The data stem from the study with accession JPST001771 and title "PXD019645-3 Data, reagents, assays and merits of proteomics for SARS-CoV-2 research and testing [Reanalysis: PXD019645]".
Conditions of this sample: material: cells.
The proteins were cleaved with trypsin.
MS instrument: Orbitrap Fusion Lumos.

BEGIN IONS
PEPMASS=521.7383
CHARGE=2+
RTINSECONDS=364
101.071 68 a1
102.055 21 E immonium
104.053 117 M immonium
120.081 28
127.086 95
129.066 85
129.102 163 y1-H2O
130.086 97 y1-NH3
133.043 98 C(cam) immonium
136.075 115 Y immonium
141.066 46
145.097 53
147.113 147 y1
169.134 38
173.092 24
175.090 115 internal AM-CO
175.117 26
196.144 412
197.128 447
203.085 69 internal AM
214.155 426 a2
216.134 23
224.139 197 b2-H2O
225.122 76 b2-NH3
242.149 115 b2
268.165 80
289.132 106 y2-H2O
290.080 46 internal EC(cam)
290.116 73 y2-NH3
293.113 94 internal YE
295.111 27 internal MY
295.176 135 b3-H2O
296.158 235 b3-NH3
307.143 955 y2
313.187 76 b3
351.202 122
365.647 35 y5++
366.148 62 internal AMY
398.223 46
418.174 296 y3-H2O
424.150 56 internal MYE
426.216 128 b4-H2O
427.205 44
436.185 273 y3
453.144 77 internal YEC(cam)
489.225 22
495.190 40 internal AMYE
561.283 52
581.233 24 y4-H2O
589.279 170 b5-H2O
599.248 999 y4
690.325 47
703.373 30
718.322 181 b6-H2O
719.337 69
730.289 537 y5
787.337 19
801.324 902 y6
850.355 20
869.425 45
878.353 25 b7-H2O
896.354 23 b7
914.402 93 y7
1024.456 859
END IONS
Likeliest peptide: QLAMYEC(cam)K, confident
Modifications: carbamidomethylation on C7
Theoretical neutral mass: 1041.4623 Da
Precursor mass error: -0.3 ppm
Share of listed intensity explained: 73%
Bond coverage: 7 of 7
Precursor neutral mass: 1041.462 Da
Residues the ladder does not order: none